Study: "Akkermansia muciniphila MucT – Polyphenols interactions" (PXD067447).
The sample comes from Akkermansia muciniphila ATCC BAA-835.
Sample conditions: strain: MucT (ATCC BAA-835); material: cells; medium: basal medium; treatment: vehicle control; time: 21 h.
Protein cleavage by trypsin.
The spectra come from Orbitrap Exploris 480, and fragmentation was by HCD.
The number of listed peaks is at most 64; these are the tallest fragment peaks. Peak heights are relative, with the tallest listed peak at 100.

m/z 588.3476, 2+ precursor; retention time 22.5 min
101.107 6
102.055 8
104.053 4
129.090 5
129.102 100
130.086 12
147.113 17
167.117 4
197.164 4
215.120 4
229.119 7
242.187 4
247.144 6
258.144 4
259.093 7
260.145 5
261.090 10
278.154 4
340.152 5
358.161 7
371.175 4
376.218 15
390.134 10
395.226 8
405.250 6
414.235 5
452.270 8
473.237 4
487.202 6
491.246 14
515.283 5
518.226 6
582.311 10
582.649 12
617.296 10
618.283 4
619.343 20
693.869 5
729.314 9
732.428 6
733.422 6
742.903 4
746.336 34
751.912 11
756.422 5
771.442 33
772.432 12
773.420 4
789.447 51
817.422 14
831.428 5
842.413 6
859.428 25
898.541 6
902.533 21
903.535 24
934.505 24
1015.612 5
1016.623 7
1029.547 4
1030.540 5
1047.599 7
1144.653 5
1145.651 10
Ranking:
- KLYPSPVLMK: 99%
Modified residues: none | Formula: C56H94N12O13S | Theoretical neutral mass: 1174.6784 Da | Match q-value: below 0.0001 | Protein match: Polyphosphate kinase (ppk, B2UQN5) | Taxon: Akkermansia muciniphila | Order taken from the database: P4-L8
Peak assignments: 147.113: y1, 278.154: y2, 771.442: y7, 934.505: y8, 1047.599: y9, 242.187: b2, 405.250: b3, 898.541: b8, 129.102: y1-H2O, 130.086: y1-NH3, 101.107: a1, 104.053: Imm-M
Another precursor seems to contribute: KMEEVEIIGIKDTQK, charge 3, m/z 587.65; its peaks: 260.145: b2, 376.218: y3, 491.246: y4, 518.226: b4, 617.296: b5, 619.343: y5, 732.428: y6, 746.336: b6, 789.447: y7, 859.428: b7, 902.533: y8, 1015.612: y9, 1144.653: y10